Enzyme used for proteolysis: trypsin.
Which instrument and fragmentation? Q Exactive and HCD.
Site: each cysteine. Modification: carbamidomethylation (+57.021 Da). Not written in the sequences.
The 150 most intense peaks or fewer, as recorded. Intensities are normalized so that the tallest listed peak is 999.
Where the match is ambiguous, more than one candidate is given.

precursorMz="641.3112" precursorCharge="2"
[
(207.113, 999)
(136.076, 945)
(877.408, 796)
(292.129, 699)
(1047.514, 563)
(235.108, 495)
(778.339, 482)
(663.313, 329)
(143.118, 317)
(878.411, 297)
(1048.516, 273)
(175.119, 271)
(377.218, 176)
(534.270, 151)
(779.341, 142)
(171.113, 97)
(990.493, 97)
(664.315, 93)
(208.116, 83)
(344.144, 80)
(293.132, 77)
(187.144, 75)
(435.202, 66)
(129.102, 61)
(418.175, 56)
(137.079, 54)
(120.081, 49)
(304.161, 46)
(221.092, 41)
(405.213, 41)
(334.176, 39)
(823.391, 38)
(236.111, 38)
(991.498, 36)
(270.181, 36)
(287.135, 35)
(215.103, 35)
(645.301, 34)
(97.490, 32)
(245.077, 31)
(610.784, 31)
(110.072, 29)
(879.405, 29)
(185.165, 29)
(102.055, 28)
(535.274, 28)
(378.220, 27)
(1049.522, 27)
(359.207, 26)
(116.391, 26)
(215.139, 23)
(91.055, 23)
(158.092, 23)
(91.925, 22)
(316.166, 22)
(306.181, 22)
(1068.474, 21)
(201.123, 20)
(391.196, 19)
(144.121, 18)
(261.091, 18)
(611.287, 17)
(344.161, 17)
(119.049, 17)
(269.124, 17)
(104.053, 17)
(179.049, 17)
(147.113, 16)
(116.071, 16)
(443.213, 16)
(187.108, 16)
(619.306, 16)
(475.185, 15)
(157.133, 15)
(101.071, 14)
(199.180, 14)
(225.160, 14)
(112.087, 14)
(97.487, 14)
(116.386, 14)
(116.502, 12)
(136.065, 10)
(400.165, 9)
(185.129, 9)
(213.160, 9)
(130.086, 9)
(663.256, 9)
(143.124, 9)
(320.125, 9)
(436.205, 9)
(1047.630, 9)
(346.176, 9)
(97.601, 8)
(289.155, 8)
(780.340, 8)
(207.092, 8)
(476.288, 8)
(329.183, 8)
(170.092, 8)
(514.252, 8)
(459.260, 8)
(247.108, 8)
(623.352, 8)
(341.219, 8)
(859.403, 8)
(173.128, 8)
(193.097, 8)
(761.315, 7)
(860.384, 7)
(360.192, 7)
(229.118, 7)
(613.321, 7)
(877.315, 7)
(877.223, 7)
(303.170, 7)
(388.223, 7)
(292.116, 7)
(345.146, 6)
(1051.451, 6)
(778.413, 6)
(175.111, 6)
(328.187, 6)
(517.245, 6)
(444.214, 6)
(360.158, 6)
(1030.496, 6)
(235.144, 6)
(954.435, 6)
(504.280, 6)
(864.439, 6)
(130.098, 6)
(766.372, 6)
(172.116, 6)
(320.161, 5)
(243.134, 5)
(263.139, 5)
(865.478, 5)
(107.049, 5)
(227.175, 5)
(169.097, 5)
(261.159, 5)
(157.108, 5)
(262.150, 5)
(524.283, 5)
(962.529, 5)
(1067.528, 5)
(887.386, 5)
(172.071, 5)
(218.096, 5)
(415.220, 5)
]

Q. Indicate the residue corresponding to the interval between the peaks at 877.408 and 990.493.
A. The difference is 113.085, which corresponds to leucine or isoleucine (L/I), residue mass 113.084.

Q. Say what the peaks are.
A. 175.12: y1 +R, 304.16: y2 +E, 435.20: y3 +M, 534.27: y4 +V, 663.31: y5 +E, 778.34: y6 +D, 877.41: y7 +V, 990.49: y8 +I, 1047.51: y9 +G, 235.11: b2 +AY, 292.13: b3 +G, 405.21: b4 +I, 504.28: b5 +V, 619.31: b6 +D, 157.11: y1-H2O, 158.09: y1-NH3, 287.14: y2-NH3, 418.18: y3-NH3, 517.25: y4-NH3, 645.30: y5-H2O, 761.32: y6-NH3, 859.40: y7-H2O, 860.38: y7-NH3, 1030.50: y9-NH3, 207.11: a2, 377.22: a4, 476.29: a5, 143.12: int. GI-CO, 171.11: int. GI, 185.17: int. IV-CO, 187.11: int. VD-CO, 193.10: int. YG-CO, 201.12: int. EV-CO, 213.16: int. IV, 215.10: int. VD, 221.09: int. YG, 229.12: int. EV, 245.08: int. DE, 261.09: int. ME, 270.18: int. GIV, 328.19: int. IVD, 334.18: int. YGI, 344.14: int. VDE, 360.16: int. EVM, 443.21: int. VDEV, 475.19: int. DEVM, 102.06: imm E, 104.05: imm M, 112.09: imm R-NH3, 136.08: imm Y, 137.08: imm Y isotope, 144.12: int. GI-CO isotope, 172.12: int. GI isotope, 208.12: a2 isotope, 236.11: b2 isotope, 293.13: b3 isotope, 345.15: int. VDE isotope, 378.22: a4 isotope, 436.21: y3 isotope, 444.21: int. VDEV isotope, 535.27: y4 isotope, 664.32: y5 isotope, 779.34: y6 isotope, 780.34: y6 2nd isotope, 878.41: y7 isotope, 991.50: y8 isotope, 1048.52: y9 isotope, 1049.52: y9 2nd isotope

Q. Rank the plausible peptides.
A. AYGIVDEVMER [secure, 99%]

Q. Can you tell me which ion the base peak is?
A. The ion at m/z 207.113 is a2, corresponding to the first 2 residues (AY), charge 1+, minus CO.

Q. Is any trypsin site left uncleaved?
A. No site was missed.

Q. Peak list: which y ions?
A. y1, y2, y3, y4, y5, y6, y7, y8 and y9.

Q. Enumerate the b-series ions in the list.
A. b2, b3, b4, b5 and b6.